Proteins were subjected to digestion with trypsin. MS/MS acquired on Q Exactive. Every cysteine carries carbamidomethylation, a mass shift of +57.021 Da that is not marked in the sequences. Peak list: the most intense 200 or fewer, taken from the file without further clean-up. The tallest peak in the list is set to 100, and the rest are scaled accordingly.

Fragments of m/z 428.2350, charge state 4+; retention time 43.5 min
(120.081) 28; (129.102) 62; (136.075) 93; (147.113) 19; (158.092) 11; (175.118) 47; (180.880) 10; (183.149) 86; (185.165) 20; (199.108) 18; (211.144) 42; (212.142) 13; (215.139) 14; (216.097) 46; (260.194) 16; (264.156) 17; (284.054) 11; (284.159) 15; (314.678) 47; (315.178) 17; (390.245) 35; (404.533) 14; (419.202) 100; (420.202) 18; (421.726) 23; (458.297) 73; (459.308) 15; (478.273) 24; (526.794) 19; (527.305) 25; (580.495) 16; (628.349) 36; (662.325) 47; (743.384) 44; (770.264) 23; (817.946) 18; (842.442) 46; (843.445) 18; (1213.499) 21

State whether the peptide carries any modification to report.
No, there is none to report.

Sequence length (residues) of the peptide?
The peptide has 15 residues.

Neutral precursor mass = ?
The m/z less the proton mass (1.00728), all multiplied by 4, is 1708.911 Da.

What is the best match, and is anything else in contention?
TNLESLPLVDTHSKR
Confidence in the match: almost certain

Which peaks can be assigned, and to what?
mz,ion
175.118,y1
314.678,y5(2+)
216.097,b2
842.442,y7
743.384,y6
628.349,y5
390.245,y3
527.305,y4
478.273,y8(2+)
421.726,y7(2+)
526.794,y9(2+)
843.445,y7 M+1
315.178,y5(2+) M+1
264.156,y4(2+)
158.092,y1-NH3

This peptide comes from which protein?
Vimentin (Vim, P20152), residues 426 to 440.

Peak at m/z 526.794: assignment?
The identity of the m/z 526.794 peak is y9(2+): the last 9 residues (PLVDTHSKR), charge 2+.

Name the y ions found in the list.
y1, y3, y4, y5, y6, y7, y8 and y9.

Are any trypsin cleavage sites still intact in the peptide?
Uncut after K14; total 1.